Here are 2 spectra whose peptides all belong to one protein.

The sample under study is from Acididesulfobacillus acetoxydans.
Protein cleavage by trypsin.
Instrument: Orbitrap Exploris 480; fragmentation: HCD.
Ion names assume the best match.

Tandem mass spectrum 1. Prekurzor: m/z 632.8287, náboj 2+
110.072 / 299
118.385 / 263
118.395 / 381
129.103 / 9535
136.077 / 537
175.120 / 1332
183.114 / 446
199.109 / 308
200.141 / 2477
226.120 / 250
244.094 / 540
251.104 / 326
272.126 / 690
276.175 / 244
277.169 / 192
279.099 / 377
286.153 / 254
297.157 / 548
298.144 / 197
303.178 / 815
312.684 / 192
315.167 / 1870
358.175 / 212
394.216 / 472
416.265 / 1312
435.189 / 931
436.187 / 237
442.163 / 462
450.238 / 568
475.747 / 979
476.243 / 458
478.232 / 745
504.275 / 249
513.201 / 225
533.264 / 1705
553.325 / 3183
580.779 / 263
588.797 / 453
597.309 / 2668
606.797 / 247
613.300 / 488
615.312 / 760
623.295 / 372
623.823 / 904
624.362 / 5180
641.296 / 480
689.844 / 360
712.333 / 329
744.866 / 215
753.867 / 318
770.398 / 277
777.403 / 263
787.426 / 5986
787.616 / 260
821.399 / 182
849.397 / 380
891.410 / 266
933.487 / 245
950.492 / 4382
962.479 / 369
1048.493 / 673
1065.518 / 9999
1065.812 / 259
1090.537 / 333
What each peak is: {"H immonium": 110.072, "Y immonium": 136.077, "y1": 175.120, "b2-NH3": 183.114, "b2": 200.141, "DY-CO internal": 251.104, "DY internal": 279.099, "y2-NH3": 286.153, "b3-H2O": 297.157, "b3-NH3": 298.144, "y2": 303.178, "y5++": 312.684, "b3": 315.167, "y6++": 394.216, "y3": 416.265, "DYY internal": 442.163, "a4": 450.238, "y7++": 475.747, "b4": 478.232, "DYYA internal": 513.201, "y8++": 533.264, "y4": 553.325, "y9-NH3++": 588.797, "y9++": 597.309, "a5": 613.300, "parent-H2O++": 623.823, "y5": 624.362, "b5": 641.296, "b6": 712.333, "y6-NH3": 770.398, "y6": 787.426, "a7": 821.399, "b7": 849.397, "y7": 950.492, "b8": 962.479, "y8-NH3": 1048.493, "y8": 1065.518, "b9": 1090.537}
Top candidate: AKDYYAHLQR
Match confidence: confident

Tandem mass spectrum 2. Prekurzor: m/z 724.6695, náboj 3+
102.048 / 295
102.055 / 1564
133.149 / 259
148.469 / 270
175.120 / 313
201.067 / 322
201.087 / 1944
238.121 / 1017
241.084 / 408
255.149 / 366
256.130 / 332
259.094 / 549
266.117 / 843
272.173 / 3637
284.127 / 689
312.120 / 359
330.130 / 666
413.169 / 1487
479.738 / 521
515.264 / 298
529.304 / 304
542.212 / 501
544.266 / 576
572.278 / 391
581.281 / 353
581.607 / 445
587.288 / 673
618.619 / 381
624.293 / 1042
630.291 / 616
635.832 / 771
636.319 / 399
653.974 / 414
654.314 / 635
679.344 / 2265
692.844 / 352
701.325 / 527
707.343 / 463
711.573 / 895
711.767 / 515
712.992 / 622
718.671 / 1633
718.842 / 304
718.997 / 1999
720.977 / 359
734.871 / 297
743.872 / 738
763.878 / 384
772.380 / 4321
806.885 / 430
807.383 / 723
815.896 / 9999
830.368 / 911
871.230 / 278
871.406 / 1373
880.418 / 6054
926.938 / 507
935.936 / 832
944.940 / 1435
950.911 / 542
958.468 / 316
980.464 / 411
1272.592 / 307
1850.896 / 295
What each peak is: {"E immonium": 102.055, "y1": 175.120, "AE internal": 201.087, "EE-H2O internal": 241.084, "y2-NH3": 255.149, "a3": 256.130, "EE internal": 259.094, "b3-H2O": 266.117, "y2": 272.173, "b3": 284.127, "AEE-H2O internal": 312.120, "AEE internal": 330.130, "b4": 413.169, "y8++": 479.738, "b5": 542.212, "y5": 572.278, "y17+++": 630.291, "y11++": 635.832, "y18+++": 653.974, "y18+++ isotope": 654.314, "y12++": 679.344, "y6": 701.325, "parent-H2O+++": 718.671, "parent-NH3+++": 718.997, "y13-H2O++": 734.871, "y13++": 743.872, "y14++": 772.380, "y15-H2O++": 806.885, "y15-NH3++": 807.383, "y15++": 815.896, "y7": 830.368, "y16-H2O++": 871.406, "y16++": 880.418, "y17-H2O++": 935.936, "y17++": 944.940, "b18++": 950.911, "y8": 958.468, "y18++": 980.464}
Top candidate: [Gln->pyro-Glu]-QTAEESGESGRVKEENGEPR
Match confidence: confident

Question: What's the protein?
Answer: Protein GrpE (grpE, A0A8S0VVF0).

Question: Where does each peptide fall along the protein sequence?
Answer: QTAEESGESGRVKEENGEPR (61-80), AKDYYAHLQR (122-131).

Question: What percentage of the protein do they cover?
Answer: 30 out of 260 residues (12%).